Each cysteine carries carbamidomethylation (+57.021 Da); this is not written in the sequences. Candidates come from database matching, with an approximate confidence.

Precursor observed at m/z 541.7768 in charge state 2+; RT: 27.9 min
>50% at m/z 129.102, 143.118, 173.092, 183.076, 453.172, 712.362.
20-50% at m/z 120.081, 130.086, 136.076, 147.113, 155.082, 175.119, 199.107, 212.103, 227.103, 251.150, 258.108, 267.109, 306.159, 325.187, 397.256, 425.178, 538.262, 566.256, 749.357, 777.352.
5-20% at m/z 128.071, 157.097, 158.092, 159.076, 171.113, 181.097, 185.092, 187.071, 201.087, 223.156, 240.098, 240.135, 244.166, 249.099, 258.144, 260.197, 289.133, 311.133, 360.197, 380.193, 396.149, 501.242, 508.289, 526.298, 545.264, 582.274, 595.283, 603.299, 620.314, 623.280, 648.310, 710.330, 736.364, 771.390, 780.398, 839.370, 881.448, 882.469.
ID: EAGIGEEHLK
Certainty: 0.99
Elemental formula: C46H75N13O17 | Theoretical neutral mass: 1081.5404 Da | Measured neutral mass: 1081.539 Da | Order taken from the database: E1-A2, G5-E6
Ion assignments: 147.113 -> y1, 260.197 -> y2, 397.256 -> y3, 526.298 -> y4, 712.362 -> y6, 882.469 -> y8, 201.087 -> b2, 258.108 -> b3, 129.102 -> y1-H2O, 130.086 -> y1-NH3, 508.289 -> y4-H2O, 183.076 -> b2-H2O, 240.098 -> b3-H2O, 173.092 -> a2, 380.193 -> int(EHL), 396.149 -> int(EEH), 453.172 -> int(GEEH)
Further peaks fit a co-eluting peptide: SREQFEMR (2+, m/z 541.76): 175.119 -> y1, 306.159 -> y2, 501.242 -> b4, 582.274 -> y4, 648.310 -> b5, 710.330 -> y5, 777.352 -> b6, 839.370 -> y6

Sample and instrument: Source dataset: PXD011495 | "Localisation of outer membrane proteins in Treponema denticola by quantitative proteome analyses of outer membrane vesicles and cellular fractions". Sample origin: Treponema denticola ATCC 35405. Recorded for this sample: strain: ATCC 35405. Proteolysis was carried out with trypsin. Measured on Q Exactive.